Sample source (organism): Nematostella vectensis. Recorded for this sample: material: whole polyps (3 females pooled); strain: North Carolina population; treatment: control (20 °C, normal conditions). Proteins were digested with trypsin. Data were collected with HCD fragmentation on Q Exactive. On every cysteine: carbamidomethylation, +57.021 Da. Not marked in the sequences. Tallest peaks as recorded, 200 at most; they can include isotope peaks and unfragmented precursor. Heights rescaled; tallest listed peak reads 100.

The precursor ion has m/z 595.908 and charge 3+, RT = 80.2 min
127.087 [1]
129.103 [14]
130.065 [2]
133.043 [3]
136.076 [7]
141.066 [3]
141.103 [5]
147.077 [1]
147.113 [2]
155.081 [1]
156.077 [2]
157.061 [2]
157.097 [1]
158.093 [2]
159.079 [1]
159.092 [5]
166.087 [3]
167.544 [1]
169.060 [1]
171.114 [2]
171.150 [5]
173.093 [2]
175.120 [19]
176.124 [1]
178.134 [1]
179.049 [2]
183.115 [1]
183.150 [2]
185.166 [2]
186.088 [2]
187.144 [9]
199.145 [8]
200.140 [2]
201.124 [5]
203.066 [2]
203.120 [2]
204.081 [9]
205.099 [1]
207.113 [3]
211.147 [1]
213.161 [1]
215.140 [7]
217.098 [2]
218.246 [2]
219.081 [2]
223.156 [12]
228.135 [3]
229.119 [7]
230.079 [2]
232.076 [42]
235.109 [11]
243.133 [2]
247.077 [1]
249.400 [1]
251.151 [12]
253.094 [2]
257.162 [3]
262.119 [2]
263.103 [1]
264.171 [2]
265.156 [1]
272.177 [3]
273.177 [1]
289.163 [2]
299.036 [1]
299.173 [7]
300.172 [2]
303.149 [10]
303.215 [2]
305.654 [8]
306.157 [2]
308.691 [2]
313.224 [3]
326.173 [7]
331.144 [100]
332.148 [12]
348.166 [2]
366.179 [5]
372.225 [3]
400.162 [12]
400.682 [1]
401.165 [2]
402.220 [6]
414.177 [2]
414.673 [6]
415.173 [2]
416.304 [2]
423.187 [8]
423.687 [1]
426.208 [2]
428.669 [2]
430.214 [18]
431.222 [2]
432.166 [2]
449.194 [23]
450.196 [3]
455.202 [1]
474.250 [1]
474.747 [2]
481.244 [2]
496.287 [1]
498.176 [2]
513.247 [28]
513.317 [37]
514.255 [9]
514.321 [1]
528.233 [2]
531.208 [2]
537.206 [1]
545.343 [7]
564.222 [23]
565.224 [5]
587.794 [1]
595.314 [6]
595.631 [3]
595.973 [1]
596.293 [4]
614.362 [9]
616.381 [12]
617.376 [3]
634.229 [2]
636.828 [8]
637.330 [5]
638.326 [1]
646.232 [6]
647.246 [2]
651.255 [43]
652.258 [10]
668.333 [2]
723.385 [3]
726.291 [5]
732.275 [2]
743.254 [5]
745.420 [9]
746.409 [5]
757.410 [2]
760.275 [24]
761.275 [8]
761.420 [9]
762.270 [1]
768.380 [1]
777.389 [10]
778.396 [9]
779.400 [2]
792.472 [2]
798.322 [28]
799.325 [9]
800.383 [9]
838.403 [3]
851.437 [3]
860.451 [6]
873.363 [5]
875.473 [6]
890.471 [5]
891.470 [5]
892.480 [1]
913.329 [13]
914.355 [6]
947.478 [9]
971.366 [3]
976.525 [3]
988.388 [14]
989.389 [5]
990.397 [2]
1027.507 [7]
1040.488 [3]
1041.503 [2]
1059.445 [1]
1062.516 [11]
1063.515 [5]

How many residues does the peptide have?
14 amino acid residues.

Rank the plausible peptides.
FDHMDNLDFSDCNR [99%]

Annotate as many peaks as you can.
175.120 [y1 +R], 289.163 [y2 +N], 449.194 [y3 +C], 564.222 [y4 +D], 651.255 [y5 +S], 798.322 [y6 +F], 263.103 [b2 +FD], 400.162 [b3 +H], 531.208 [b4 +M], 646.232 [b5 +D], 760.275 [b6 +N], 873.363 [b7 +L], 988.388 [b8 +D], 158.093 [y1-NH3], 432.166 [y3-NH3], 634.229 [y5-NH3], 743.254 [b6-NH3], 428.669 [b7-NH3^2], 971.366 [b8-NH3], 235.109 [a2], 732.275 [a6], 498.176 [internal HMDN], 133.043 [immonium C(cam)], 176.124 [y1 isotope], 401.165 [b3 isotope], 450.196 [y3 isotope], 565.224 [y4 isotope], 652.258 [y5 isotope], 761.275 [b6 isotope], 799.325 [y6 isotope], 989.389 [b8 isotope], 990.397 [b8 2nd isotope]
Further peaks fit a co-eluting peptide: KAIEDENLNFTPGIAR (3+), giving 200.140 [b2], 313.224 [b3], 513.317 [y5], 614.362 [y6], 800.383 [b7], 875.473 [y8], 1027.507 [b9]